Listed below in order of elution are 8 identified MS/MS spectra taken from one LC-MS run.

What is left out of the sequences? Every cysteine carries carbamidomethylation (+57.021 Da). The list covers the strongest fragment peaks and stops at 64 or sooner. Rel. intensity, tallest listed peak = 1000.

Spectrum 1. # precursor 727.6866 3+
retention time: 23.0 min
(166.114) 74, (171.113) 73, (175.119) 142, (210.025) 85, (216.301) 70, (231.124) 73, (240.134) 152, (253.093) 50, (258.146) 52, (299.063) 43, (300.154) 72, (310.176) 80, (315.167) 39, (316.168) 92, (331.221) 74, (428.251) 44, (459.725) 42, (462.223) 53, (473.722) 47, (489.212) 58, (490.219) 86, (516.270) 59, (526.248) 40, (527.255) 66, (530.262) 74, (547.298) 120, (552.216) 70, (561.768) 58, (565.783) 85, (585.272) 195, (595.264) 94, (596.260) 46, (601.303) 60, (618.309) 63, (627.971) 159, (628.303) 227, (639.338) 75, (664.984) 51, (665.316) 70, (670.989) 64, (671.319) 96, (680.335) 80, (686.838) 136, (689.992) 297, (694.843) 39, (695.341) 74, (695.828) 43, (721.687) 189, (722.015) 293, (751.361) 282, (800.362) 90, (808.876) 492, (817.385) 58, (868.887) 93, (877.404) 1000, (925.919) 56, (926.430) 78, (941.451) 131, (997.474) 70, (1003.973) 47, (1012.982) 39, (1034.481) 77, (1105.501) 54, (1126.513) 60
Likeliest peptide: LGEKHDEHIAAYGEGNERR
How sure: 0.99
Theoretical neutral mass: 2180.0359 Da
Bonds covered: 15 of 18
Residues whose order the peaks leave open: G13-E14, G15-E17
Annotation:
166.114	y(2) 2+
171.113	b(2)
175.119	y(1)
240.134	EK-H2O internal
253.093	HD internal
258.146	EK internal
300.154	b(3)
315.167	GEK internal
316.168	y(5) 2+
331.221	y(2)
428.251	b(4)
473.722	b(8) 2+
526.248	y(9) 2+
530.262	b(9) 2+
547.298	b(5)-H2O
561.768	y(10) 2+
565.783	b(10) 2+
601.303	b(11) 2+
618.309	y(11) 2+
627.971	y(16) 3+
628.303	y(16) 3+ isotope
670.989	y(17) 3+
671.319	y(17) 3+ isotope
680.335	b(6)
686.838	y(12) 2+
689.992	y(18) 3+
721.687	precursor-H2O 3+
722.015	precursor-NH3 3+
751.361	y(13) 2+
800.362	y(7)-NH3
808.876	y(14) 2+
817.385	y(7)
868.887	y(15)-NH3 2+
877.404	y(15) 2+
925.919	b(17) 2+
941.451	y(16) 2+
1003.973	b(18) 2+
1034.481	y(18) 2+
1105.501	y(10)-NH3

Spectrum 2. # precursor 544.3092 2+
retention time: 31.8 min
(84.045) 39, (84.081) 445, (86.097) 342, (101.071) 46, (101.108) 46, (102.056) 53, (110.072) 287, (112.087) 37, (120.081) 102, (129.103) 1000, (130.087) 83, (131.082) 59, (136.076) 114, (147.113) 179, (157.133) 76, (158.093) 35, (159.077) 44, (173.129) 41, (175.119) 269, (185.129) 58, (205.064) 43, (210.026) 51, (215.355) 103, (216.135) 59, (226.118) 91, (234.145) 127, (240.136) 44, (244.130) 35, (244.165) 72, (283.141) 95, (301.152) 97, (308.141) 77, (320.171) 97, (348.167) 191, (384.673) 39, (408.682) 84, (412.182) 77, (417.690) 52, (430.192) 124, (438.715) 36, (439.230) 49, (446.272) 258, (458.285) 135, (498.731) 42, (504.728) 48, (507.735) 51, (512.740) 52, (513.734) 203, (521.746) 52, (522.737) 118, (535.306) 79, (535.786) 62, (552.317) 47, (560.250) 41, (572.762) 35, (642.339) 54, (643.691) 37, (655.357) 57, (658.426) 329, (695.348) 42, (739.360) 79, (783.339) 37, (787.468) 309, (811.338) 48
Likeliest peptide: GDKELVGTLR
How sure: 0.99
Theoretical neutral mass: 1086.6033 Da
Bonds covered: 5 of 9
Residues whose order the peaks leave open: G1-D2, L5-V6, G7-L9
Annotation:
84.045	imm. E-H2O
84.081	imm. K-NH3
86.097	imm. L/I
101.108	imm. K
102.056	imm. E
112.087	imm. R-NH3
158.093	y(1)-NH3
175.119	y(1)
283.141	b(3)-H2O
301.152	b(3)
412.182	b(4)-H2O
430.192	b(4)
446.272	y(4)
458.285	y(8) 2+
535.306	precursor-H2O 2+
658.426	y(6)
787.468	y(7)

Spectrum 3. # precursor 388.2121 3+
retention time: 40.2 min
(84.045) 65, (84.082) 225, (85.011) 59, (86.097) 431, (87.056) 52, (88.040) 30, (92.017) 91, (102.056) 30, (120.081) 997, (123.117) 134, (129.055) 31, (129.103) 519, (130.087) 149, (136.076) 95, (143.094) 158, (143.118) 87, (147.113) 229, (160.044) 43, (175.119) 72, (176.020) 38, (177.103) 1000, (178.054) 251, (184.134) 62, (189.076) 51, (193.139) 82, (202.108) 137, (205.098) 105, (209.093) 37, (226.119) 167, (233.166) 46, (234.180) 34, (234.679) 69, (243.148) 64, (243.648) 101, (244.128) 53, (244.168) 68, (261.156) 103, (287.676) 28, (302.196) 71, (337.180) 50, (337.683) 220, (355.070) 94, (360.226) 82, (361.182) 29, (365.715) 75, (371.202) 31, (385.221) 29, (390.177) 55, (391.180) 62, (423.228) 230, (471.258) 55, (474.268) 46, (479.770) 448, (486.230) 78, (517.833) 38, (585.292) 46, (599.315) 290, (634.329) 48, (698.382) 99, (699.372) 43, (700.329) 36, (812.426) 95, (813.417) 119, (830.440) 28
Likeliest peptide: GFIDRVDVNK
How sure: 0.99
Theoretical neutral mass: 1161.6142 Da
Bonds covered: 6 of 9
Residues whose order the peaks leave open: G1-F2, R5-D7
Annotation:
84.082	imm. K-NH3
86.097	imm. L/I
87.056	imm. N
88.040	imm. D
120.081	imm. F
129.103	y(1)-H2O
130.087	y(1)-NH3
147.113	y(1)
177.103	a(2)
205.098	b(2)
243.148	y(2)-H2O
244.128	y(2)-NH3
261.156	y(2)
360.226	y(3)
365.715	y(6) 2+
371.202	DRV internal
385.221	IDR internal
423.228	y(7) 2+
471.258	y(8)-NH3 2+
479.770	y(8) 2+
486.230	DRVD internal

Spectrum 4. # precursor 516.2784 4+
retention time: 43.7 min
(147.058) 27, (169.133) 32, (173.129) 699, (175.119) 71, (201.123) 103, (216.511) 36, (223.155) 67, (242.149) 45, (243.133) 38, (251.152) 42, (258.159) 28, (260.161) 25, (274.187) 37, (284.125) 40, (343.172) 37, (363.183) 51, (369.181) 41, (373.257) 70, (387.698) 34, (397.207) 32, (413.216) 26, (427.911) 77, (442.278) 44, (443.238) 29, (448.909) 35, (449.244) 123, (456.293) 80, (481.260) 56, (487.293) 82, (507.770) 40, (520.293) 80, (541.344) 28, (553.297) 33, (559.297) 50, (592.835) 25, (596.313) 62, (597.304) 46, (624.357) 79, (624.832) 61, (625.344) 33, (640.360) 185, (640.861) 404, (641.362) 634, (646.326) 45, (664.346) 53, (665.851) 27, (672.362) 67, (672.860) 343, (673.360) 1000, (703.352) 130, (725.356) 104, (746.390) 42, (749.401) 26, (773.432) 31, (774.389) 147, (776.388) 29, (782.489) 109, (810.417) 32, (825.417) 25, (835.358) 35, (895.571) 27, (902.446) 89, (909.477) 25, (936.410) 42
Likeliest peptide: VK[Methyl]PDALVCNAAVWHPKDK
How sure: 0.90
Theoretical neutral mass: 2061.0830 Da
Bonds covered: 5 of 17
Residues whose order the peaks leave open: V1-C8, N9-A11, P15-K18
Annotation:
397.207	y(6)-NH3 2+
449.244	b(8) 2+
487.293	y(4)
624.357	y(5)
810.417	y(6)
902.446	y(16)-NH3 2+
909.477	y(7)
Probably mixed in: HIIQVPLGR/2 at m/z 516.82, with y(1) 175.119, y(4) 442.278, y(5) 541.344, y(7) 782.489, y(8) 895.571

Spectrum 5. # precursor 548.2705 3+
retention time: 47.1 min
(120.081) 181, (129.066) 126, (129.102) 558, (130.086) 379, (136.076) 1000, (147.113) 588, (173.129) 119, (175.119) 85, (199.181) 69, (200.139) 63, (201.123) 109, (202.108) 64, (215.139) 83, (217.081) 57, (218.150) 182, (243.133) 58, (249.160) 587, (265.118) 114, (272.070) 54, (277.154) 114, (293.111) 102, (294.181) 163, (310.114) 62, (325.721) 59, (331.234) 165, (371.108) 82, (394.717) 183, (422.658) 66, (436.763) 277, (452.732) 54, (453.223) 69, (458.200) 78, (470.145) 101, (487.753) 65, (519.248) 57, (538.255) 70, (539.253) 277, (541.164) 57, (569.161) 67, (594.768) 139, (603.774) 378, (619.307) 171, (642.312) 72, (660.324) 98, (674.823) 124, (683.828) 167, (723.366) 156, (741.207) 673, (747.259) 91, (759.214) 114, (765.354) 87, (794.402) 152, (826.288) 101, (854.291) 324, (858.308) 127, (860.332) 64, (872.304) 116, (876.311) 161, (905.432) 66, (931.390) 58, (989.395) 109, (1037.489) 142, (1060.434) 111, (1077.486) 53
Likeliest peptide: LYESLDQAGKDEFK
How sure: 0.99
Theoretical neutral mass: 1641.7886 Da
Bonds covered: 9 of 13
Residues whose order the peaks leave open: S4-L5, D6-Q7, G9-K10, D11-E12
Annotation:
120.081	imm. F
129.066	AG internal
129.102	y(1)-H2O
130.086	y(1)-NH3
136.076	imm. Y
147.113	y(1)
173.129	SL-CO internal
201.123	SL internal
217.081	ES internal
249.160	a(2)
265.118	YE-CO internal
277.154	b(2)
293.111	YE internal
294.181	y(2)
452.732	y(8)-H2O 2+
453.223	y(8)-NH3 2+
519.248	y(9) 2+
538.255	y(4)
619.307	y(11) 2+
674.823	y(12)-H2O 2+
683.828	y(12) 2+
723.366	y(6)
765.354	y(13) 2+
794.402	y(7)
905.432	y(8)-NH3
1037.489	y(9)

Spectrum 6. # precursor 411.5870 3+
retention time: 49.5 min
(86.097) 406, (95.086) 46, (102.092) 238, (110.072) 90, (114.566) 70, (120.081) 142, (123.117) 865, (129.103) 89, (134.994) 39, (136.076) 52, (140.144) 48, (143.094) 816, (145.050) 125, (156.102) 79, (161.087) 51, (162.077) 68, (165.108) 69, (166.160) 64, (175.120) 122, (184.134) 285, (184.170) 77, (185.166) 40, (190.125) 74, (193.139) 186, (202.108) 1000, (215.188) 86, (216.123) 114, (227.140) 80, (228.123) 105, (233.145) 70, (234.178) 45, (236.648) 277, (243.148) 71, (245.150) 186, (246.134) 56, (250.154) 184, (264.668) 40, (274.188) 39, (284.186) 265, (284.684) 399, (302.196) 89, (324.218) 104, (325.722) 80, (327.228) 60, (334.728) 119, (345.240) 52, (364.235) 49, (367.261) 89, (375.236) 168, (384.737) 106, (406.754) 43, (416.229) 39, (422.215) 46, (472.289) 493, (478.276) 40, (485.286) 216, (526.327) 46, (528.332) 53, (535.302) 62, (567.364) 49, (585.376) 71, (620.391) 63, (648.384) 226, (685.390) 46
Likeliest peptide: ILHGGLGIPTVR
How sure: 0.99
Theoretical neutral mass: 1231.7401 Da
Bonds covered: 8 of 11
Residues whose order the peaks leave open: I1-H3, L6-G7
Annotation:
86.097	imm. L/I
110.072	imm. H
175.120	y(1)
236.648	y(4) 2+
274.188	y(2)
284.186	y(5)-H2O 2+
364.235	b(3)
375.236	y(3)
406.754	y(8) 2+
472.289	y(4)
478.276	b(5)
567.364	y(5)-H2O
585.376	y(5)
620.391	a(7)
648.384	b(7)

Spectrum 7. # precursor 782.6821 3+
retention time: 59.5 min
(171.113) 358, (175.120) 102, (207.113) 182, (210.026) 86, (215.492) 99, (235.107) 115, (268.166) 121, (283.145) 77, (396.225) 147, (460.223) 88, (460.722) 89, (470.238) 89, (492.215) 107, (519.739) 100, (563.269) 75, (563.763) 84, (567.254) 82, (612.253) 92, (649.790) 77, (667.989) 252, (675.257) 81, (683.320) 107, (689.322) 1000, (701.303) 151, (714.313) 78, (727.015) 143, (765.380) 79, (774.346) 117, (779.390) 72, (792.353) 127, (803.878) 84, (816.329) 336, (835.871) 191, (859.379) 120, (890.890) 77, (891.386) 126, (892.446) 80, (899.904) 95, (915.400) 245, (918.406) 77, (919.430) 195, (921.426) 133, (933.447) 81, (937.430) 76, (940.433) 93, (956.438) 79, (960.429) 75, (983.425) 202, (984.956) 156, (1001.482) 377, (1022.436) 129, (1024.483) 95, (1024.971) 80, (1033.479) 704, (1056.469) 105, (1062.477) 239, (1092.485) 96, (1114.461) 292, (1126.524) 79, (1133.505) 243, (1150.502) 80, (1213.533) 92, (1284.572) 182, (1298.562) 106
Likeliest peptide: YADAYRNEMVAFVDCAHEGK
How sure: 0.90
Theoretical neutral mass: 2345.0205 Da
Bonds covered: 9 of 19
Residues whose order the peaks leave open: Y1-A2, D3-E8, C15-A16, H17-K20
Annotation:
207.113	a(2)
235.107	b(2)
470.238	y(4)
492.215	b(8) 2+
567.254	y(10) 2+
701.303	y(6)
816.329	y(7)
915.400	y(8)
983.425	b(8)
1056.469	y(18) 2+
1062.477	y(9)
1114.461	b(9)
1133.505	y(10)
1213.533	b(10)
1284.572	b(11)

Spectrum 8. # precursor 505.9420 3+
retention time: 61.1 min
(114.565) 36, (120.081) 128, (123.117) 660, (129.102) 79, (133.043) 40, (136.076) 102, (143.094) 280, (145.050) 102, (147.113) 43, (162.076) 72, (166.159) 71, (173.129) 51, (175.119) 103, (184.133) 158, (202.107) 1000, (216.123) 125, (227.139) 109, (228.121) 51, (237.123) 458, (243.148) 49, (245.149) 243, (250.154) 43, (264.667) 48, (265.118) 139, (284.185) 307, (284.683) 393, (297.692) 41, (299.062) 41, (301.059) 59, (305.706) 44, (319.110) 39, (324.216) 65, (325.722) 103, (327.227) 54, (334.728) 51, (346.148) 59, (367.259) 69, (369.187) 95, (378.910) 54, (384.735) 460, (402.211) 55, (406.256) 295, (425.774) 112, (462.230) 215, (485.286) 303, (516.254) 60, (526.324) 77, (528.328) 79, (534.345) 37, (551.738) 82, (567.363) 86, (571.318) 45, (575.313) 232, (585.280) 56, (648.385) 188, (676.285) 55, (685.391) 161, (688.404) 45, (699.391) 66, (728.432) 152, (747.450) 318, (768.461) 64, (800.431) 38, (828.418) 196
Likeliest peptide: SIRDVQEILSEAR
How sure: 0.90
Theoretical neutral mass: 1514.8053 Da
Bonds covered: 5 of 12
Residues whose order the peaks leave open: S1-V5, Q6-E7, S10-A12
Annotation:
173.129	a(2)
175.119	y(1)
462.230	y(4)
571.318	b(5)
575.313	y(5)
688.404	y(6)
828.418	b(7)

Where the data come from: Sample origin: Ectocarpus siliculosus. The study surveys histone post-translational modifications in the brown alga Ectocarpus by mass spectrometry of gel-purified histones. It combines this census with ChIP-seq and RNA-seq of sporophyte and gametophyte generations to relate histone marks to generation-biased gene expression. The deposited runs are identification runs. Conditions of this sample: strain: Ec32; material: histones from isolated nuclei; extract: acid-extracted histones, SDS-PAGE gel band, protease digest. Proteolysis: trypsin. Precursors were fragmented using HCD; instrument: Q Exactive HF-X.